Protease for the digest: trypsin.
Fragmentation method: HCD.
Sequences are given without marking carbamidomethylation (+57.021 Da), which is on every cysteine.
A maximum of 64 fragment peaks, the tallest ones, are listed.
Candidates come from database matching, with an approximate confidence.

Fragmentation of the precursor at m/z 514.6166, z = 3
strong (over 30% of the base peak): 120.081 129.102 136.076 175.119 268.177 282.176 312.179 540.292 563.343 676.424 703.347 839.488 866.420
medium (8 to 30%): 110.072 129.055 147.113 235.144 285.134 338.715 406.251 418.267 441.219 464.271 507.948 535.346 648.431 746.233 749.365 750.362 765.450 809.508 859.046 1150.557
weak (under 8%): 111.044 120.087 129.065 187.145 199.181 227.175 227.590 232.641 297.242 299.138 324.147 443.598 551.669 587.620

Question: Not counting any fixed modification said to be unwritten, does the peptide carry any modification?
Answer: No.

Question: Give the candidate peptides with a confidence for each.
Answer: RIHGVLYYVEHR, very high, 99%

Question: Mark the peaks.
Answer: H immonium (110.072), Y immonium (136.076), y1 (175.119), b4^2 (232.641), b5^2 (282.176), y2 (312.179), b6^2 (338.715), y3 (441.219), b4 (464.271), a5 (535.346), y4 (540.292), b5 (563.343), a6 (648.431), b6 (676.424), y5 (703.347), b7 (839.488), y6 (866.420)

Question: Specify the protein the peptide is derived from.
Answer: Prolyl endopeptidase-like (PREPL, Q4J6C6), residues 295 to 306.

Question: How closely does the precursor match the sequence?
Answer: Error +1.1 ppm vs. calculated m/z 514.6160.